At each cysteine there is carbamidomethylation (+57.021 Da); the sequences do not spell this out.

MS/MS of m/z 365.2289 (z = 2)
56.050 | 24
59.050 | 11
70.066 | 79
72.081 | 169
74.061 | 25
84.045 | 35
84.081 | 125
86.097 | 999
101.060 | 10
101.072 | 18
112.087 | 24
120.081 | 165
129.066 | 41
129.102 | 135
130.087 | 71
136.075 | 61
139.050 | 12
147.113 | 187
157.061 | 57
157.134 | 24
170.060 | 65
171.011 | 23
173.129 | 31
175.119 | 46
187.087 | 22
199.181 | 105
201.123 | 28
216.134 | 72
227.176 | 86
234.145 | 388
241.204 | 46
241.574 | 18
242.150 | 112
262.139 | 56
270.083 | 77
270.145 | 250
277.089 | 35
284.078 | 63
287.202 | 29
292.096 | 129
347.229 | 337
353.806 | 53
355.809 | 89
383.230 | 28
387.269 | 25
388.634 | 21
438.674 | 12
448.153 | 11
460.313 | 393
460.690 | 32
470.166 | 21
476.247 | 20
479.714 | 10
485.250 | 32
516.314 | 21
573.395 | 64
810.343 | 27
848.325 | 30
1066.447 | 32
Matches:
#1 (fo)-GALLLSK - probable
PTMs: formylation on the N-terminus | Chemical formula: C33H60N8O10 | Explained intensity: 68% | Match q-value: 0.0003 | Neutral mass: 728.443 Da | Residues the ladder does not order: G1-A2
Annotation:
147.113,y1
234.145,y2
347.229,y3
460.313,y4
573.395,y5
287.202,y5 2+
157.061,b2
270.145,b3
383.230,b4
129.102,y1-H2O
130.087,y1-NH3
216.134,y2-H2O
139.050,b2-H2O
129.066,a2
242.150,a3
173.129,internal-LS-CO
199.181,internal-LL-CO
201.123,internal-LS
227.176,internal-LL
84.081,immonium K-NH3
86.097,immonium L/I

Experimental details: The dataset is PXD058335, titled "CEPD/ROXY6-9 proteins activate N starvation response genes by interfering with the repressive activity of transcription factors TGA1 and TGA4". Sample organism: Arabidopsis thaliana. Proximity labeling (TurboID) was used to identify proteins near the glutaredoxin-like protein ROXY9/CEPD in Arabidopsis roots, to understand how CEPDs activate nitrogen starvation response genes through TGA1/TGA4 transcription factors. Roots from UBQ10:HA2-TurboID-ROXY9 lines (cepd quadruple mutant background) and a UBQ10:HA2-TurboID control line, grown under full-nutrition or full-to-low nitrogen transfer regimes, were biotin-labeled in 4 independent experiments. Experimental condition: strain: Col-0; material: root; treatment: biotin 150 µM, 1 h; extract: streptavidin pull-down of biotinylated proteins. Proteins were cut into peptides with trypsin. Spectra were acquired on Q Exactive HF. Fragments with a clear isotope pattern were recalculated as singly charged ions.